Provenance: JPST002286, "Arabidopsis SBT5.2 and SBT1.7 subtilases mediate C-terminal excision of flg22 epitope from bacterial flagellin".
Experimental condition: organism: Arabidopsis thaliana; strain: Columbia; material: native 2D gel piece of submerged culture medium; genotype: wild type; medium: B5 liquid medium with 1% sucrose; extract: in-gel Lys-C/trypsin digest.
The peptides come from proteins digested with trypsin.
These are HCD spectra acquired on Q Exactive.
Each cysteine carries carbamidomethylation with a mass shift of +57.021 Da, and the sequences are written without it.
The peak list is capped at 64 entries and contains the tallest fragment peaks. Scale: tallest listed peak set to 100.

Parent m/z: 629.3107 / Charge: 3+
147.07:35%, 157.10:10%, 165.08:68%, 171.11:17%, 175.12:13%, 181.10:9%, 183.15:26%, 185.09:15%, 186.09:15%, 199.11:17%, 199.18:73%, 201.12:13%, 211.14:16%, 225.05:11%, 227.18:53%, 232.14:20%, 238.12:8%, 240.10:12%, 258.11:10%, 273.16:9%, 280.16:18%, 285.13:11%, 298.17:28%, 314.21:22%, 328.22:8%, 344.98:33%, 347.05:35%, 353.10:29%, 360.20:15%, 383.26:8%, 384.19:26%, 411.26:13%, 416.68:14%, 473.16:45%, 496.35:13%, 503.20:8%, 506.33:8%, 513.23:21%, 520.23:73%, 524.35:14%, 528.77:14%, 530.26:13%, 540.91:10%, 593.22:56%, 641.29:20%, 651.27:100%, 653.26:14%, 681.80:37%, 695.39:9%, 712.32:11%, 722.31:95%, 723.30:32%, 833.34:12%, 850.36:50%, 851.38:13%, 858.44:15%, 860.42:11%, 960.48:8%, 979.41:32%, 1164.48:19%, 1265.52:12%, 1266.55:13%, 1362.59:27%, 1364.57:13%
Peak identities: 157.10 [internal-SP-CO] | 171.11 [internal-PT-CO] | 175.12 [y1] | 181.10 [internal-PT-H2O] | 183.15 [internal-PL-CO] | 185.09 [internal-SP] | 186.09 [internal-GQ] | 199.11 [internal-PT] | 199.18 [a2] | 201.12 [internal-LS] | 211.14 [internal-PL] | 227.18 [b2] | 232.14 [y2] | 240.10 [internal-QE-H2O] | 258.11 [internal-QE] | 280.16 [internal-LSP-H2O] | 298.17 [internal-LSP] | 314.21 [b3] | 360.20 [y3] | 383.26 [a4] | 384.19 [internal-PTGQ] | 411.26 [b4] | 496.35 [a5] | 503.20 [y4-NH3] | 506.33 [b5-H2O] | 513.23 [internal-PTGQE] | 520.23 [y4] | 524.35 [b5] | 641.29 [internal-PTGQEQ] | 651.27 [y5] | 681.80 [y12 2+] | 722.31 [y6] | 833.34 [y7-NH3] | 850.36 [y7] | 979.41 [y8] | 1164.48 [y10] | 1265.52 [y11] | 1362.59 [y12]
Potential peptides: {"ILSPLPTGQEQAMCQGR": "99%"}
Molecular formula: C78H132N24O26S2
Monoisotopic mass: 1884.9186 Da
Matched intensity: 65%
Cleavages seen: 14 of 16
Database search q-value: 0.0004
Measured neutral mass: 1884.910 Da
Stretches of unproven order: G8-Q9